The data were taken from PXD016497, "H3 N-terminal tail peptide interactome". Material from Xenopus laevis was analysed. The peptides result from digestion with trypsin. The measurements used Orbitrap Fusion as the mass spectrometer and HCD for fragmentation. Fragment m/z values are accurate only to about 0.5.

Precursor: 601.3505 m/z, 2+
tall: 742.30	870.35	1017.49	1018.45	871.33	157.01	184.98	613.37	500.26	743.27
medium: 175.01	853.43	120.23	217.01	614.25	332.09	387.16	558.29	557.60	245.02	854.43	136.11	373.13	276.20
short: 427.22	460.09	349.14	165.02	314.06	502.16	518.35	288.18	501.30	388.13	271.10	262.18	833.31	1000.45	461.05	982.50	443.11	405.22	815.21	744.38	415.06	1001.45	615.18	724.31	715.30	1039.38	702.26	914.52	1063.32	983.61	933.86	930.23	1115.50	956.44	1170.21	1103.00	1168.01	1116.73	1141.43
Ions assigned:
175.01  y1 +R
288.18  y2 +L
387.16  y3 +V
500.26  y4 +L
613.37  y5 +I
742.30  y6 +E
870.35  y7 +Q
1017.49  y8 +F
557.60  y9^2+ +P
184.98  b2 +SP
332.09  b3 +F
460.09  b4 +Q
702.26  b6 +EI
815.21  b7 +L
914.52  b8 +V
271.10  y2-NH3
724.31  y6-H2O
853.43  y7-NH3
1000.45  y8-NH3
314.06  b3-H2O
443.11  b4-NH3
157.01  a2
501.30  y4 M+1
614.25  y5 M+1
743.27  y6 M+1
854.43  y7-NH3 M+1
1001.45  y8-NH3 M+1
Interpretation: SPFQEILVLR
Certainty: 99%
Elemental formula: C56H92N14O15
Theoretical neutral mass: 1200.6867 Da
Mass error: -0.2 ppm
Intensity explained: 64%
Backbone bonds with an ion: 9 of 9
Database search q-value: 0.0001
Organism: Xenopus laevis
Measured neutral mass: 1200.686 Da